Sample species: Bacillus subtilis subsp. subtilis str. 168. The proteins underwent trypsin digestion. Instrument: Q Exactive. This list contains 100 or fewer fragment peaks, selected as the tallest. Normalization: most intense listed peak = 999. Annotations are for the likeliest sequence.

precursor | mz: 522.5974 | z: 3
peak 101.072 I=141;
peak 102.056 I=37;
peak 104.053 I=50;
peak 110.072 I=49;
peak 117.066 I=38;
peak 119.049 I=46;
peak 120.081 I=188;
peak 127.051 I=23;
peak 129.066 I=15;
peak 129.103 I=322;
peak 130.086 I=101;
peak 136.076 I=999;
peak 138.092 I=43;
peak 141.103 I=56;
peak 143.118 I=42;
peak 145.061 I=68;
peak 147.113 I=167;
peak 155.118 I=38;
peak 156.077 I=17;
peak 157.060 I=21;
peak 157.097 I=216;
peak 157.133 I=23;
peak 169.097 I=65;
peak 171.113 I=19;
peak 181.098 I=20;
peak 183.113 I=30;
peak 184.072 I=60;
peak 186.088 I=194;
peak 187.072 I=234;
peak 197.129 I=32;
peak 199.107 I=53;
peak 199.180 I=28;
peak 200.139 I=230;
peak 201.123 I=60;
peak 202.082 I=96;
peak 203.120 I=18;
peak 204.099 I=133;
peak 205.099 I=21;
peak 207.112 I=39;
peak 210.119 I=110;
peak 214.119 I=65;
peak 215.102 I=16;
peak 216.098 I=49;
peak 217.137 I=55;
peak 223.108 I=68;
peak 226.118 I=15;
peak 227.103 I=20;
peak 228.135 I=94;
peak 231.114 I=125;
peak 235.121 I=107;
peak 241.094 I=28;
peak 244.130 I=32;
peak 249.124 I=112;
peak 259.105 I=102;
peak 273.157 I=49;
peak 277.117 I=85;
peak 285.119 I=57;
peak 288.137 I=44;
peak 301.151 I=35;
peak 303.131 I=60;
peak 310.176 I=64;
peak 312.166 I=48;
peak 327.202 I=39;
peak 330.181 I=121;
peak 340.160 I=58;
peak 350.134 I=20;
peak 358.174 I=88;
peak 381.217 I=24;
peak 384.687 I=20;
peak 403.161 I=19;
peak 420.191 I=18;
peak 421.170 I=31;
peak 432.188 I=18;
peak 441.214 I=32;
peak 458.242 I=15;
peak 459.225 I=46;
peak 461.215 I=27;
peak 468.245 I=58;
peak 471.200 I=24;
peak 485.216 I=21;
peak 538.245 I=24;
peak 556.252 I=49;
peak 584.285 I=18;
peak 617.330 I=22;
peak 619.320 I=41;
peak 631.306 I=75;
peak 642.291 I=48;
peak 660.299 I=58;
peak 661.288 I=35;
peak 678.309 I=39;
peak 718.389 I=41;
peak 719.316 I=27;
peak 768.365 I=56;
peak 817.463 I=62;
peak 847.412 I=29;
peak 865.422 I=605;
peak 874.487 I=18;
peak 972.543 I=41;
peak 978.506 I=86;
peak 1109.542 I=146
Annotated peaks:
| m/z | ion |
|---|---|
| 104.053 | imm M |
| 110.072 | imm H |
| 117.066 | internal GS-CO |
| 127.051 | internal GS-H2O |
| 129.103 | a2 |
| 130.086 | y1-NH3 |
| 136.076 | imm Y |
| 145.061 | internal GS |
| 147.113 | y1 |
| 157.097 | b2 |
| 184.072 | internal GSG-H2O |
| 202.082 | internal GSG |
| 214.119 | internal GGV |
| 226.118 | b3-H2O |
| 235.121 | internal PH |
| 244.130 | b3 |
| 259.105 | internal GSGG |
| 273.157 | a4 |
| 288.137 | internal GVM |
| 301.151 | b4 |
| 310.176 | y2 |
| 340.160 | b5-H2O |
| 358.174 | b5 |
| 381.217 | y3 |
| 384.687 | y6²⁺ |
| 468.245 | y4 |
| 485.216 | internal PHYS |
| 556.252 | internal PHYSA |
| 584.285 | b12-H2O²⁺ |
| 631.306 | y5 |
| 719.316 | internal PHYSAY |
| 768.365 | y6 |
| 847.412 | y7-H2O |
| 865.422 | y7 |
| 978.506 | y8 |
| 1109.542 | y9 |
Top hit: VGSGGVMLPHYSAYK
Conf.: confident
Modified residues: none
Theoretical neutral mass: 1564.7708 Da
Cleavages seen: 13 of 14
Order not fixed by the main ion series: V1-G2